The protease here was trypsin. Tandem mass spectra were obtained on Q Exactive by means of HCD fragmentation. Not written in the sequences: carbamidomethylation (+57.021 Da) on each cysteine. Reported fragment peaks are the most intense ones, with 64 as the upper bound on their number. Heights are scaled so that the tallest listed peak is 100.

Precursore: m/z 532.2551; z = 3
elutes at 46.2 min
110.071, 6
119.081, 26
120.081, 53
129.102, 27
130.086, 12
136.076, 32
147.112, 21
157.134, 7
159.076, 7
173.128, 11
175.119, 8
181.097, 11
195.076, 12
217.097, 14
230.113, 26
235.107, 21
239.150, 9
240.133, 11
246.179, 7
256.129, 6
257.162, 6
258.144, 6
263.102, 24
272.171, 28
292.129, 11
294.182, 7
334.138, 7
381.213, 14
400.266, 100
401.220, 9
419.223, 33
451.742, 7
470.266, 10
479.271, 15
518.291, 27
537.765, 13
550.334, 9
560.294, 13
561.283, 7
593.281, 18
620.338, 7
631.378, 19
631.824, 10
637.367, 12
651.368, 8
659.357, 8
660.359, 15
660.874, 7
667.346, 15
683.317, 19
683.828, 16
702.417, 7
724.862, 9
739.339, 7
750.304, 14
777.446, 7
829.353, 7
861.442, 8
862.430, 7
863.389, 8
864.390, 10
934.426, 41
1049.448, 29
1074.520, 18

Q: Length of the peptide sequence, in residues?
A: It has 13 residues.

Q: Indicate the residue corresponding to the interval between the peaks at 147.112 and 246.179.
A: The peaks are 99.067 apart, matching valine (V) with residue mass 99.068.

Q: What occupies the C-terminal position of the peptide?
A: Lysine (K)

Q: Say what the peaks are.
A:
136.076 → immonium Y
129.102 → y(1)-18
230.113 → b(2)
147.112 → y(1)
683.317 → y(11)^2+
593.281 → y(10)-17^2+
1074.520 → y(9)
537.765 → y(9)^2+
130.086 → y(1)-17
651.368 → y(5)
451.742 → y(7)^2+
246.179 → y(2)
110.071 → immonium H

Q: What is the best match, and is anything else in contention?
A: TQYQGDNHYELVK
Probability correct: 99%

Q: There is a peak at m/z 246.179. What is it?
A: m/z 246.179 is identified as y(2), representing the last 2 residues (VK), charge 1+.